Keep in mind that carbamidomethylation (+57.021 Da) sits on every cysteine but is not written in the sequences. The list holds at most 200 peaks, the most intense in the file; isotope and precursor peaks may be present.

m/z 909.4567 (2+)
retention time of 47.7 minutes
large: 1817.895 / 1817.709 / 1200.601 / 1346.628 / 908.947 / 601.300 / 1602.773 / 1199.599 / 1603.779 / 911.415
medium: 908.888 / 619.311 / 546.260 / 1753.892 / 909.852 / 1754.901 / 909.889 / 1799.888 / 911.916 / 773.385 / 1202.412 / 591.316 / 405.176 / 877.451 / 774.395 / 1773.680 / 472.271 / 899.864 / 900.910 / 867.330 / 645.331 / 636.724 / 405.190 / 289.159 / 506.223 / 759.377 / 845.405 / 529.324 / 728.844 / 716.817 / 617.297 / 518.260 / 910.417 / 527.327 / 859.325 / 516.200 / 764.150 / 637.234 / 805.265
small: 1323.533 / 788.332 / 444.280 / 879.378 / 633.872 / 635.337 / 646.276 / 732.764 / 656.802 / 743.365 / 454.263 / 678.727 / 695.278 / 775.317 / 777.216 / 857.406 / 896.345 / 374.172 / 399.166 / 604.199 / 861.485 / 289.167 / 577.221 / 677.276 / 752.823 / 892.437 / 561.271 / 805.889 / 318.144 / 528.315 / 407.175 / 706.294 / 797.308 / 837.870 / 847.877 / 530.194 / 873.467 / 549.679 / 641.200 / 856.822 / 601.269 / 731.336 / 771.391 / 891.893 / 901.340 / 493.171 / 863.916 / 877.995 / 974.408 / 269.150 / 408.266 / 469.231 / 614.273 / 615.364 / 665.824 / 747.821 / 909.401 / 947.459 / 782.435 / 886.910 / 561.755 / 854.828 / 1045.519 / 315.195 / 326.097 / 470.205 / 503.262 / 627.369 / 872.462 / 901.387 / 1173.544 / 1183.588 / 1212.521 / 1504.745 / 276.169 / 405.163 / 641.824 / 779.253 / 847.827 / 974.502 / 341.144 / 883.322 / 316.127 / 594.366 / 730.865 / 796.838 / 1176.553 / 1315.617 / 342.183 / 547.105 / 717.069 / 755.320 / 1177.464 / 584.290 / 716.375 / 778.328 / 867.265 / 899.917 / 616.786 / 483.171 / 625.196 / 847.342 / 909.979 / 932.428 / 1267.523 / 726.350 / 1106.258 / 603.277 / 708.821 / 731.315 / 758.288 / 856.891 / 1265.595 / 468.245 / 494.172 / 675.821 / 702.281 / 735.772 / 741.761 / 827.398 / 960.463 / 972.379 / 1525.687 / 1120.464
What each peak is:
y_2	289.16
y_4	546.26
y_5	645.33
y_6	773.39
y_7	872.46
y_10	1199.60
y_11	1346.63
b_5	472.27
b_6	619.31
b_8	845.41
b_10	1045.52
b_5-H2O	454.26
b_6-H2O	601.30
b_8-H2O	827.40
a_5	444.28
a_6	591.32
prec-CH4SO(2+)	877.45
prec	1817.90
int(GLM[Oxidation])	318.14
int(SGLM[Oxidation])	405.18
y_6 13C	774.40
Best hit: TLSGLM[Oxidation]PETVQVQENR (confidence 90%)
Monoisotopic mass: 1816.8989 Da
Precursor error: -0.0 ppm
Share of listed intensity explained: 29%
Bond coverage: 8 of 15
Observed mass: 1816.899 Da

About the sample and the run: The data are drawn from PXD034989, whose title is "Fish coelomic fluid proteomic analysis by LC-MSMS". The proteins were cleaved with trypsin. Recorded on timsTOF Pro.